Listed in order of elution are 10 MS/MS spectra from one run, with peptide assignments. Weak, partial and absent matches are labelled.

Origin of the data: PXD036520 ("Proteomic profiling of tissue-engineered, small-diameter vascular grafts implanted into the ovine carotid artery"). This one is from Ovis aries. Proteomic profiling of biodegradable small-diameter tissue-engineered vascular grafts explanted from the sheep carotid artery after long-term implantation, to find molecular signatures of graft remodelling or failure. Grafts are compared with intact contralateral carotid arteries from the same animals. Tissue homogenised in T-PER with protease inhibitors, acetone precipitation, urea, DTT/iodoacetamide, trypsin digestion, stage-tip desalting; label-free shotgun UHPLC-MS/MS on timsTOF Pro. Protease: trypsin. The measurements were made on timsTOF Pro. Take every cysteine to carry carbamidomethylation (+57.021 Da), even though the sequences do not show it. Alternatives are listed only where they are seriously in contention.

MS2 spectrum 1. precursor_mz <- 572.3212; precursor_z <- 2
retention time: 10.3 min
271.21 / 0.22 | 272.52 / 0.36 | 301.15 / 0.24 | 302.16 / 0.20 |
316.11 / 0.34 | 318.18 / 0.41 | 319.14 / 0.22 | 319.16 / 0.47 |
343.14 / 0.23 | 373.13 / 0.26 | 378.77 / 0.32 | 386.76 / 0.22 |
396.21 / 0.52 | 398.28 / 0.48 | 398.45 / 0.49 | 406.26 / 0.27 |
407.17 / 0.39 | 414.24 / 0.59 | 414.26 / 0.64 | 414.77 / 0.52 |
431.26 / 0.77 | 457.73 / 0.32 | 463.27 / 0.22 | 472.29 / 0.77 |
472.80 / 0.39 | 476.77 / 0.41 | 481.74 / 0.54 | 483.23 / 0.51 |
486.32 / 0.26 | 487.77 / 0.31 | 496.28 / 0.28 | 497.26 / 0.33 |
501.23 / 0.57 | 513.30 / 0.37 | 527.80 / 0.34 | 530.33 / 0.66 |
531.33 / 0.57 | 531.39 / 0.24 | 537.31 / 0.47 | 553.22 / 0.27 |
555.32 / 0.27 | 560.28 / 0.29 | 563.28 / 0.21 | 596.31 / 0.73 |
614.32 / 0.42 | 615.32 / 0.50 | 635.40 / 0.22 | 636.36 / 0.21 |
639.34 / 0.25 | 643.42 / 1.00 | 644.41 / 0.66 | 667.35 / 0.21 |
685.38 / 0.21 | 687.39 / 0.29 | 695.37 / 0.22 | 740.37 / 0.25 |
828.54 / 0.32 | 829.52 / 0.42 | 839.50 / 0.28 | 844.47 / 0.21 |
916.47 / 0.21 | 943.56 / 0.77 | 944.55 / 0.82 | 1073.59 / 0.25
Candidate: unknown
Observed mass: 1142.628 Da

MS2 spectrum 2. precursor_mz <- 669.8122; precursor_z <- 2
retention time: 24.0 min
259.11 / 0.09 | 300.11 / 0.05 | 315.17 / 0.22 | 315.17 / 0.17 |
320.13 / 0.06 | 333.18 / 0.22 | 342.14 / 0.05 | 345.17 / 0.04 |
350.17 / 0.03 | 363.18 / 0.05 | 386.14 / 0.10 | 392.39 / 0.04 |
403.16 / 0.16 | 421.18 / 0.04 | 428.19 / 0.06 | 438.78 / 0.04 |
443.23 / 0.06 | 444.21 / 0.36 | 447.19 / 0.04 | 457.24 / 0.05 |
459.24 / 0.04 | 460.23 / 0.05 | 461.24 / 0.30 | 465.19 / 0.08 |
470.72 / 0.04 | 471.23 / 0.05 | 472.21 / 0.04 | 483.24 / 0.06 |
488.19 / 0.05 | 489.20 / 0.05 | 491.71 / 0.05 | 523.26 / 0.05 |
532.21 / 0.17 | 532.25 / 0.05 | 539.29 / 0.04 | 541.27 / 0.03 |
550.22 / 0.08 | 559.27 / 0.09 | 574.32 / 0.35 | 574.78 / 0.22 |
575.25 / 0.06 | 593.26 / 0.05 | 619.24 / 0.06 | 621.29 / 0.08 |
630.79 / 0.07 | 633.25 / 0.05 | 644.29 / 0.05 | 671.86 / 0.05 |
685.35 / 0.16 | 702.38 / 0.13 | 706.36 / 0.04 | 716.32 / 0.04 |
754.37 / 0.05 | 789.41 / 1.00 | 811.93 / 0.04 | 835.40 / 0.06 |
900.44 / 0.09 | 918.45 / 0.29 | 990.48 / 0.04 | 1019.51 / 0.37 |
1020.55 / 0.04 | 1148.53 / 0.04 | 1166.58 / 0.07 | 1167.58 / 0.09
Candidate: no reliable match
Observed mass: 1337.610 Da

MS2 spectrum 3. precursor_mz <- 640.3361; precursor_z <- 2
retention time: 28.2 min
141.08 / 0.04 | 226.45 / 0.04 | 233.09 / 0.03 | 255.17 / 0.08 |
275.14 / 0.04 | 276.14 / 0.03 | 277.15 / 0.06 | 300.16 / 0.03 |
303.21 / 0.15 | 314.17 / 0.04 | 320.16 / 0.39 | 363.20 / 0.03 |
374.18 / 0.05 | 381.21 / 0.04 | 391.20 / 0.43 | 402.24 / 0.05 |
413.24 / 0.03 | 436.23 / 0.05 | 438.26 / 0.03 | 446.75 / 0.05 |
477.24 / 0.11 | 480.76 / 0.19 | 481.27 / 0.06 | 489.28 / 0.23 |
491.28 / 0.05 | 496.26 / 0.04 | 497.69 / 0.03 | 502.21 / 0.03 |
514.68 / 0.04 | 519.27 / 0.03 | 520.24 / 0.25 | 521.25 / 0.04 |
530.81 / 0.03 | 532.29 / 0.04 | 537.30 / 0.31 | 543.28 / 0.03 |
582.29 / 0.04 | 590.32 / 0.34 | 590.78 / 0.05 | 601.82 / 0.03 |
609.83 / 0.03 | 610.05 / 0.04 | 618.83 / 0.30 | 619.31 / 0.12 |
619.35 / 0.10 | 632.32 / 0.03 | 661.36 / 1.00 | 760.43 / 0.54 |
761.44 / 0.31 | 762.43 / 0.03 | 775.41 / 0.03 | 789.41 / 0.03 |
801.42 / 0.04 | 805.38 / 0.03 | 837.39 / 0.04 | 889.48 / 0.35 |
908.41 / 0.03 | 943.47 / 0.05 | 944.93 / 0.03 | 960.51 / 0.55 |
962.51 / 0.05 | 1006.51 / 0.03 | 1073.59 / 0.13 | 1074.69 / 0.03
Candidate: no confident match
Observed mass: 1278.658 Da

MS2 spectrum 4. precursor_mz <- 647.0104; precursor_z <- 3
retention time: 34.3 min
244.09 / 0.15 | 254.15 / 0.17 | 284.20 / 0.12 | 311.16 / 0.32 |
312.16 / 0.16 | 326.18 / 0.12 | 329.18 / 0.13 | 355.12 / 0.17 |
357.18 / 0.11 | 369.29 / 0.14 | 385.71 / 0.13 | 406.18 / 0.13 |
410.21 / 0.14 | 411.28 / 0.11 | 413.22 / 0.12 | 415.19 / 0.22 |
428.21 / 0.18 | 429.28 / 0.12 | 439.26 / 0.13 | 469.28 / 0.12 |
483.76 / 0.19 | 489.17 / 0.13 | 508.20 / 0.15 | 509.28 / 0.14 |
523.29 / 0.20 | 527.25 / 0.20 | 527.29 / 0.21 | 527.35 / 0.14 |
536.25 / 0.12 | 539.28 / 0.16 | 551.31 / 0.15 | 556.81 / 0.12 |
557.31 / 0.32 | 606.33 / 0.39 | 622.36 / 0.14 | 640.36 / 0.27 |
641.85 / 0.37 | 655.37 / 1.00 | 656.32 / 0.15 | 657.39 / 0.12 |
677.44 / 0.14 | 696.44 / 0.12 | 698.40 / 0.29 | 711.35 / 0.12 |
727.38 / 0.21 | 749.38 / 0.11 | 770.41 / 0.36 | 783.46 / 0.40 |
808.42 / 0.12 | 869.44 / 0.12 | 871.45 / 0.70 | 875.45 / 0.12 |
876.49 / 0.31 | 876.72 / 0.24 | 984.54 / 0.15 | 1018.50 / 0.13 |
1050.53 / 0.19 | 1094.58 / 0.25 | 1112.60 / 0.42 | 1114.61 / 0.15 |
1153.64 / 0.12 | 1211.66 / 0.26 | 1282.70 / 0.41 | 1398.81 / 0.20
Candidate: none found
Observed mass: 1938.009 Da
Some peaks fit a peptide that may have been co-isolated: DAGEGLLAVQITDPEGKPK (3+), giving 244.09 [b3] | 429.28 [y4] | 655.37 [y6] | 770.41 [y7] | 871.45 [y8] | 984.54 [y9] | 1112.60 [y10] | 1211.66 [y11] | 1282.70 [y12]

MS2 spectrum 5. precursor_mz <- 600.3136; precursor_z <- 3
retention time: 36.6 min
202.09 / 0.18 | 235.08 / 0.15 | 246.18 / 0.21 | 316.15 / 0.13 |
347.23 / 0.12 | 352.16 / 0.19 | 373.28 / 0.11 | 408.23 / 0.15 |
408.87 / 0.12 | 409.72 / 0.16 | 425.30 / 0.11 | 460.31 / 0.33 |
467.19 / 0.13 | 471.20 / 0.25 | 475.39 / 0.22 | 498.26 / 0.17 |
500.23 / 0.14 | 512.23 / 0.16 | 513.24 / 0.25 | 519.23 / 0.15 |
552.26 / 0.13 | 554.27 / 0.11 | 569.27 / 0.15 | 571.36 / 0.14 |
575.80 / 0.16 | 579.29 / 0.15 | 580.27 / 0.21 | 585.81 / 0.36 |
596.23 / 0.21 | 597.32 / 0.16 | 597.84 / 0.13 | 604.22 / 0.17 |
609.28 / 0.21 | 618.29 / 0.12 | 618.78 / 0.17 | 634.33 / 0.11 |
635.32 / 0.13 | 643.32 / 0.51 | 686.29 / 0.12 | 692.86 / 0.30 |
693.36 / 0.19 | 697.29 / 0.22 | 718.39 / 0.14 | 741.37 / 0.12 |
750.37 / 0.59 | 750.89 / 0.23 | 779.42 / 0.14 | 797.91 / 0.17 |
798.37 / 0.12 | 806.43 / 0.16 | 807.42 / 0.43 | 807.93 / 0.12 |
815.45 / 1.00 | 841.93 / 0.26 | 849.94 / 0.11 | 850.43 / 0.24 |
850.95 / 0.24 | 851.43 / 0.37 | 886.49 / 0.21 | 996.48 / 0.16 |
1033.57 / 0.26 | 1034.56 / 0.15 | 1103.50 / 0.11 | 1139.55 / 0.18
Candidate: no peptide assigned
Observed mass: 1797.919 Da
Some peaks fit a peptide that may have been co-isolated: VSLDVNHFAPEELTVK (3+), giving 246.18 [y2] | 347.23 [y3] | 460.31 [y4] | 718.39 [y6] | 815.45 [y7] | 886.49 [y8]

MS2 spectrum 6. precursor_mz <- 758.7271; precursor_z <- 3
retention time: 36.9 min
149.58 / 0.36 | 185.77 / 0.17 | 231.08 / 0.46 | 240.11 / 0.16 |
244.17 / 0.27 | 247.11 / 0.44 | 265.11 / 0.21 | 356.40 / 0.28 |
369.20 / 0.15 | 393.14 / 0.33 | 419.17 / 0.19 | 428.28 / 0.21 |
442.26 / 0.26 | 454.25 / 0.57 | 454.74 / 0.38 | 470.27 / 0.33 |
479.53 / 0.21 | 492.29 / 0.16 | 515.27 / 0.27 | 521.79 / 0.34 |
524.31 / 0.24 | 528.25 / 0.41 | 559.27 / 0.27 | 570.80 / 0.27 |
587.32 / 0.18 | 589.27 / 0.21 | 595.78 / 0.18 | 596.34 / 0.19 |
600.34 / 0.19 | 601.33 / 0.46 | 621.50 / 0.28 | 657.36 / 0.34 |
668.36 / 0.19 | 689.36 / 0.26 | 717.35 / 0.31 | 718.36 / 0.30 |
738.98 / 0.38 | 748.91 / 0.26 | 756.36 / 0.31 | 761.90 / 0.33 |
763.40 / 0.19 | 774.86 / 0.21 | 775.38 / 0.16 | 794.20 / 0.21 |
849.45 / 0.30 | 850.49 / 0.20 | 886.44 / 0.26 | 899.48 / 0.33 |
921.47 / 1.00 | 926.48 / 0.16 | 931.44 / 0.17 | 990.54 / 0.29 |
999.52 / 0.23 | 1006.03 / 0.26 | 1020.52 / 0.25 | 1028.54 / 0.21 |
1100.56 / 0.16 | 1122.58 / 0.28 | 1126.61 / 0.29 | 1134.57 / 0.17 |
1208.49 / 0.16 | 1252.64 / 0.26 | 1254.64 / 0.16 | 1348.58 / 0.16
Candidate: YTPVQQGPVGINVTYGGDAIPK [0.90]
Bonds covered: 9 of 21
Observed mass: 2273.159 Da
Fragment matches: 921.47 [y9] | 247.11 [b2-H2O] | 657.36 [y7] | 717.35 [b6] | 756.36 [b7-H2O] | 1122.58 [b11-H2O] | 559.27 [y11-NH3++] | 244.17 [y2] | 1020.52 [y10] | 428.28 [y4] | 265.11 [b2] | 600.34 [y6] | 1134.57 [y11] | 1254.64 [b12]

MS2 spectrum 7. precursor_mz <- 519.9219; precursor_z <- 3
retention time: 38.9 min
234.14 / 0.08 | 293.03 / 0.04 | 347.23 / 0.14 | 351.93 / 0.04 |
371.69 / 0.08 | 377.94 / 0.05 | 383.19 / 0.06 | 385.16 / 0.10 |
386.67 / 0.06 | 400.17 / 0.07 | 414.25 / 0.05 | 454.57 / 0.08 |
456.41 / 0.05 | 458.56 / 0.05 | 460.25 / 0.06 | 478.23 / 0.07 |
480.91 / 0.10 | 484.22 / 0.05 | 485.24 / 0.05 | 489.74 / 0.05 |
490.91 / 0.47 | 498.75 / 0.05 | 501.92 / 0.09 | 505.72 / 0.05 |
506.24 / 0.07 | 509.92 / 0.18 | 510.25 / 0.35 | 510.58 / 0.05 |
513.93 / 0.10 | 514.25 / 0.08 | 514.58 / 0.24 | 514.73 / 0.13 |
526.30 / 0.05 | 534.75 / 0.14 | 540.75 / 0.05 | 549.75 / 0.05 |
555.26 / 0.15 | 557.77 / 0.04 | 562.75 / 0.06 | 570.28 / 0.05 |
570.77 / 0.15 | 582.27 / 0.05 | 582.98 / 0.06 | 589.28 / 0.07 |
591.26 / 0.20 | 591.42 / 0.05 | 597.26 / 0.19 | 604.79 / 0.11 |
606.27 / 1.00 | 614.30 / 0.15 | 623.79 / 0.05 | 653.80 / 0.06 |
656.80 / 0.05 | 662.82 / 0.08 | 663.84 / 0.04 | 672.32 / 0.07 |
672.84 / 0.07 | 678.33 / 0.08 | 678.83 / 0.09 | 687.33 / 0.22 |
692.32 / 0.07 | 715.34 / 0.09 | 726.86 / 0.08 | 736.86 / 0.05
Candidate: no reliable match
Observed mass: 1556.744 Da

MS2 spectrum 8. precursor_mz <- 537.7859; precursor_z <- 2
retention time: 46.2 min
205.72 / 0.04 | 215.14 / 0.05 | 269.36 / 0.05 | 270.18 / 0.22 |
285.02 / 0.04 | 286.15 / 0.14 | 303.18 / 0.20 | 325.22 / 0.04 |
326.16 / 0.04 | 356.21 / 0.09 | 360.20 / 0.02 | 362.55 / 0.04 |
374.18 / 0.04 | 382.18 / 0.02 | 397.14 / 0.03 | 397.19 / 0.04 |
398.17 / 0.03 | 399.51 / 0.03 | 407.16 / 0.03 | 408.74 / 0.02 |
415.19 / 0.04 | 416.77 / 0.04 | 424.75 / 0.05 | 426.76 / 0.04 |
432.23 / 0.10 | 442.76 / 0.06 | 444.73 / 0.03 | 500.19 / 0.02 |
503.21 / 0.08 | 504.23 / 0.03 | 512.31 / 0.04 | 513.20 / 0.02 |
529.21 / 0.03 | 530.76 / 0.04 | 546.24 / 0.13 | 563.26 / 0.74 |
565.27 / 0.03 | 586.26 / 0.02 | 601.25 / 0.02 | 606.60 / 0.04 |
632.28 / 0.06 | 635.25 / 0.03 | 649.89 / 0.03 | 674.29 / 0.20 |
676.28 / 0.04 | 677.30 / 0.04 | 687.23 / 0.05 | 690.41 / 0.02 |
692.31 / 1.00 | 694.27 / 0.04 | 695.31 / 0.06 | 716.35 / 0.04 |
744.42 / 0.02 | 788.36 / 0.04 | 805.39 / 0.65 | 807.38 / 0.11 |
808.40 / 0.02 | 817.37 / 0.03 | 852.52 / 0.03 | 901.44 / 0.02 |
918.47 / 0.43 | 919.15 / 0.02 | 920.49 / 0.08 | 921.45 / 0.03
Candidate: unassigned
Observed mass: 1073.557 Da

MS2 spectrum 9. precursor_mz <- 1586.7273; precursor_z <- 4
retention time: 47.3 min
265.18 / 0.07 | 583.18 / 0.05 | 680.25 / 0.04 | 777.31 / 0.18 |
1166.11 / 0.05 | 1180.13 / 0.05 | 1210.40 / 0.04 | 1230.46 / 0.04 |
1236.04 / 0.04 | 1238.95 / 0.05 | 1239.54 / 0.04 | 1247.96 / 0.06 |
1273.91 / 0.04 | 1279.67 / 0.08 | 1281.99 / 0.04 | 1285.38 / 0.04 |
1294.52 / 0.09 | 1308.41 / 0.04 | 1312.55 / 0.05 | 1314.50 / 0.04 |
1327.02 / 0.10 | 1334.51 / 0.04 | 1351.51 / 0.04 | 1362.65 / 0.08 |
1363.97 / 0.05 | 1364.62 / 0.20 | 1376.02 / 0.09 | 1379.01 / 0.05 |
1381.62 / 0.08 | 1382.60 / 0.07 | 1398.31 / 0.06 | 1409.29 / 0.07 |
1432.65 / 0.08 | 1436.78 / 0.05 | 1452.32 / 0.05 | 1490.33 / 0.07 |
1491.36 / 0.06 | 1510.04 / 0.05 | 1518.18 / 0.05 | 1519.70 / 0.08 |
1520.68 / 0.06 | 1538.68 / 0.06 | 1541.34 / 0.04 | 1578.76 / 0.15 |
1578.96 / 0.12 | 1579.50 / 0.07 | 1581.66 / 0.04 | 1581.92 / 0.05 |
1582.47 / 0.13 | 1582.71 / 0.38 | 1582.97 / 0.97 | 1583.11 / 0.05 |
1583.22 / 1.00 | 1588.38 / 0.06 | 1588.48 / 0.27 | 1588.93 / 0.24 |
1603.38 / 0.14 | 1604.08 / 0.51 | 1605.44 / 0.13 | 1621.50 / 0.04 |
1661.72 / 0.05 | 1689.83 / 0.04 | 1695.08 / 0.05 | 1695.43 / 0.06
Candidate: unidentified
Observed mass: 6342.880 Da

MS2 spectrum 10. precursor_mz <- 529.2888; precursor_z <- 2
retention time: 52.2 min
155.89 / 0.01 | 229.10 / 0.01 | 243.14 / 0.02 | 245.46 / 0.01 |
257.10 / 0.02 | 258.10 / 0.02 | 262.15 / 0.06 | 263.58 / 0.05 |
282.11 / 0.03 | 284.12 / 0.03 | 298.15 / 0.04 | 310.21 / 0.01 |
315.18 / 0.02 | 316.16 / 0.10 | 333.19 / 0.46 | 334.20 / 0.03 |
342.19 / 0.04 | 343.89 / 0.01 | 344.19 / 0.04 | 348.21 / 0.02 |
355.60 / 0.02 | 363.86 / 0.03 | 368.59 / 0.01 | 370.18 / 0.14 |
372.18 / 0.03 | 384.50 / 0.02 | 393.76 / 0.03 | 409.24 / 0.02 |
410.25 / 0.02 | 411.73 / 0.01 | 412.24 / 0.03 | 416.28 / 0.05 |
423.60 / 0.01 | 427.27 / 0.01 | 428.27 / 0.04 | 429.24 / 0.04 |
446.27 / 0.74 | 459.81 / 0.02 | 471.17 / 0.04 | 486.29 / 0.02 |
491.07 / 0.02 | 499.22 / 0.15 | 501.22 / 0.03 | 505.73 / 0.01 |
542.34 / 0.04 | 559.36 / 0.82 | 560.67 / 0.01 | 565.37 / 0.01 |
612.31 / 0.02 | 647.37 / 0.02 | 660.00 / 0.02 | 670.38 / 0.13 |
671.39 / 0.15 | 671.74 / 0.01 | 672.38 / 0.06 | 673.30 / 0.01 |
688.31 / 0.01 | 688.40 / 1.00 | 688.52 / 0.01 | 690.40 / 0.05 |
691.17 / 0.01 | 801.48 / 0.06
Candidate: no reliable match
Observed mass: 1056.563 Da